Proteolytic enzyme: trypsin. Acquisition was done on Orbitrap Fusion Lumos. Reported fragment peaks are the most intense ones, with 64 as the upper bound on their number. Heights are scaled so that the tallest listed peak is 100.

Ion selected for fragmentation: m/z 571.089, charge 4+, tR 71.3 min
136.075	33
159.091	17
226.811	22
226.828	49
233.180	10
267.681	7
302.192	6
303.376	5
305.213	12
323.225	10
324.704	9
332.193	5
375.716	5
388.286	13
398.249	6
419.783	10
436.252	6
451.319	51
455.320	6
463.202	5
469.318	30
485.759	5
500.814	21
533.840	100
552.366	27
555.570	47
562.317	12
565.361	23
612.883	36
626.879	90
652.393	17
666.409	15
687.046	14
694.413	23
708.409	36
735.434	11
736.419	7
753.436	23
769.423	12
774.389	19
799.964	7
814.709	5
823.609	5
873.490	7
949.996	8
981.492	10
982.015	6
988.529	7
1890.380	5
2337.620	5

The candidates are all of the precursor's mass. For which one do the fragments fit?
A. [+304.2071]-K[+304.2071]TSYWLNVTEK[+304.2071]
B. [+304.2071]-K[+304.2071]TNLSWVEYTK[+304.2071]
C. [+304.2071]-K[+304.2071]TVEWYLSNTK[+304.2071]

Answer: C
b and y ions matched to peaks: 3 for A, 3 for B and 9 for C.

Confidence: near certain, 99%
Peak identities: y_1 +K[+304.2071] = 451.319; y_2 +T = 552.366; y_3 +N = 666.409; y_4 +S = 753.436; b_2 2+ +[+304.2071]-K[+304.2071]T = 419.783; b_3 2+ +V = 469.318; b_4 2+ +E = 533.840; b_5 2+ +W = 626.879; b_6 2+ +Y = 708.409; y_2-H2O 2+ = 267.681; y_3-H2O 2+ = 324.704; y_4-H2O = 735.434; y_4-NH3 = 736.419; Y immonium = 136.075; W immonium = 159.091; cleaved tag = 305.213